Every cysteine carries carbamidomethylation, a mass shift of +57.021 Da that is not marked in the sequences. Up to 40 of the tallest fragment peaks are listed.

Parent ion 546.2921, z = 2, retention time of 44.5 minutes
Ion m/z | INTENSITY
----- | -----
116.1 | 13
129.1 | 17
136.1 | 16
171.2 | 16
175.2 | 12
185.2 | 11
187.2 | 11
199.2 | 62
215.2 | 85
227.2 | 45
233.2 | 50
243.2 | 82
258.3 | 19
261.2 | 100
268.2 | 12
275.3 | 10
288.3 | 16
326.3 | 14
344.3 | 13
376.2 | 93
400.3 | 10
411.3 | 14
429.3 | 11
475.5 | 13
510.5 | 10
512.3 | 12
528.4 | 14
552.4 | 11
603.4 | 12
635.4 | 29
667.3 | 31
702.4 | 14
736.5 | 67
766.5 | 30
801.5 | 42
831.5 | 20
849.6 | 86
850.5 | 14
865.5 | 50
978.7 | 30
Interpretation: LEITCVTQK (near certain)
PTMs: only the fixed ones; Monoisotopic mass: 1090.5692 Da; Cleavages seen: 7 of 8; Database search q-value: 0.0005; Taxon: Deinococcus radiodurans; Observed mass: 1090.570 Da
Peaks accounted for: y1-H2O (129.1) | a2 (215.2) | b2 (243.2) | y2-NH3 (258.3) | y2 (275.3) | y3 (376.2) | a4 (429.3) | y4 (475.5) | y5 (635.4) | y6 (736.5) | y7-H2O (831.5) | y7 (849.6) | y7 isotope (850.5) | y8 (978.7)

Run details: For digestion, trypsin was used. Method used for fragmentation: HCD. Fragment m/z values are accurate only to about 0.5.